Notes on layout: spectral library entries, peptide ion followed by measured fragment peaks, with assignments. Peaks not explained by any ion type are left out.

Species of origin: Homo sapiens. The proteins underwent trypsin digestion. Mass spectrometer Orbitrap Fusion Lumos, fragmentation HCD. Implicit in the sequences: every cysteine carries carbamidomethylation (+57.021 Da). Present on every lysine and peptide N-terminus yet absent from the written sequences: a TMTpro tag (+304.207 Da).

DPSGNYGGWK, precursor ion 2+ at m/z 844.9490
[305.214, 14.95] [cleaved tag]
[420.242, 100.00] [b1]
[451.321, 41.58] [y1]
[604.326, 6.68] [b3]
[637.399, 13.24] [y2]
[694.421, 14.92] [y3]
[751.444, 16.78] [y4]
[775.391, 4.94] [b5]
[836.443, 5.31] [prec-NH3++]
[910.465, 5.19] [a6]
[938.455, 5.83] [b6]
[1052.498, 8.94] [b8]
[1085.569, 8.78] [y7]
[1269.653, 26.29] [y9]
Estimated confidence: high, 99%

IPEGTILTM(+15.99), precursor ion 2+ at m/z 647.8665
[166.053, 49.37] [y1]
[187.144, 3.74] [TI-CO internal]
[203.102, 9.64] [y2-CH4SO]
[215.139, 5.56] [TI internal]
[227.102, 1.77] [PE internal]
[249.090, 11.13] [y2-H2O]
[267.101, 61.04] [y2]
[284.123, 1.60] [PEG internal]
[305.215, 7.71] [cleaved tag]
[328.223, 2.11] [TIL internal]
[362.174, 12.45] [y3-H2O]
[380.185, 11.25] [y3]
[385.172, 3.86] [PEGT internal]
[390.304, 14.94] [a1]
[418.299, 100.00] [b1]
[498.255, 2.10] [PEGTI internal]
[616.399, 1.75] [a3]
[638.866, 1.57] [prec-H2O++]
[644.394, 10.39] [b3]
[701.416, 13.68] [b4]
[774.469, 3.96] [a5]
[784.452, 35.38] [b5-H2O]
[802.463, 64.16] [b5]
[887.551, 9.63] [a6]
[897.536, 10.99] [b6-H2O]
[915.546, 32.15] [b6]
[1000.632, 1.92] [a7]
[1028.630, 10.84] [b7]
Estimated confidence: high, 99%

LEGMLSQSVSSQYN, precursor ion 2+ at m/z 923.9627
[136.076, 20.83] [immonium Y]
[159.113, 6.23] [SV-CO internal]
[187.107, 6.39] [SV internal]
[198.087, 7.91] [SQ-H2O internal]
[216.098, 29.19] [SQ internal]
[264.134, 8.03] [QY-CO internal]
[279.097, 11.54] [y2-NH3]
[285.119, 26.73] [SQS-H2O internal]
[292.129, 6.10] [QY internal]
[296.124, 35.51] [y2]
[303.130, 18.04] [SQS internal]
[305.214, 7.90] [cleaved tag]
[390.303, 7.06] [a1]
[406.172, 13.48] [y3-H2O]
[407.156, 5.96] [y3-NH3]
[418.299, 23.32] [b1]
[424.183, 6.65] [y3]
[466.193, 8.59] [SSQY internal]
[547.342, 19.92] [b2]
[604.363, 22.44] [b3]
[707.409, 12.64] [a4]
[735.404, 86.33] [b4]
[820.493, 8.75] [a5]
[848.488, 100.00] [b5]
[917.509, 14.55] [b6-H2O]
[935.520, 47.55] [b6]
[1045.567, 15.61] [b7-H2O]
[1063.578, 35.98] [b7]
[1122.617, 6.66] [a8]
[1132.599, 47.86] [b8-H2O]
[1150.610, 42.89] [b8]
[1221.683, 7.45] [a9]
[1231.668, 24.53] [b9-H2O]
[1249.678, 17.15] [b9]
[1318.704, 7.06] [b10-H2O]
[1336.711, 15.78] [b10]
[1405.732, 7.31] [b11-H2O]
Estimated confidence: high, 99%

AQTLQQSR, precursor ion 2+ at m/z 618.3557
[158.092, 23.39] [y1-NH3]
[175.119, 78.95] [y1]
[245.124, 26.55] [y2-NH3]
[262.151, 19.36] [y2]
[305.214, 24.72] [cleaved tag]
[348.257, 18.97] [a1]
[373.183, 20.30] [y3-NH3]
[376.252, 64.57] [b1]
[390.210, 17.35] [y3]
[501.242, 11.77] [y4-NH3]
[504.311, 54.12] [b2]
[518.268, 23.20] [y4]
[587.347, 23.69] [b3-H2O]
[605.358, 100.00] [b3]
[609.350, 58.61] [prec-H2O++]
[609.843, 40.97] [prec-NH3++]
[631.352, 24.12] [y5]
[690.447, 14.05] [a4]
[700.432, 14.19] [b4-H2O]
[718.442, 93.26] [b4]
[732.399, 36.52] [y6]
[818.505, 12.96] [a5]
[843.431, 13.38] [y7-NH3]
[846.500, 83.67] [b5]
[860.457, 72.51] [y7]
[974.558, 31.95] [b6]
Estimated confidence: high, 99%

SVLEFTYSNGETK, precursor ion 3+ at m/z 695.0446
[120.081, 55.93] [immonium F]
[136.076, 86.45] [immonium Y]
[221.129, 5.12] [FT-CO internal]
[231.113, 23.35] [FT-H2O internal]
[249.123, 10.01] [FT internal]
[251.102, 5.76] [YS internal]
[305.215, 9.92] [cleaved tag]
[392.247, 15.08] [b1]
[451.321, 66.21] [y1]
[473.304, 5.23] [b2-H2O]
[491.316, 33.39] [b2]
[552.368, 91.78] [y2]
[604.399, 69.16] [b3]
[663.398, 7.76] [y3-H2O]
[681.410, 18.71] [y3]
[720.425, 6.45] [y4-H2O]
[733.441, 100.00] [b4]
[738.432, 37.82] [y4]
[835.451, 7.98] [y5-NH3]
[852.475, 14.29] [y5]
[880.510, 39.01] [b5]
[922.482, 19.32] [y6-NH3]
[939.510, 11.68] [y6]
[963.547, 37.80] [b6-H2O]
[981.558, 43.81] [b6]
[1102.569, 7.24] [y7]
[1126.609, 6.42] [b7-H2O]
[1213.648, 5.53] [b8-H2O]
Estimated confidence: high, 99%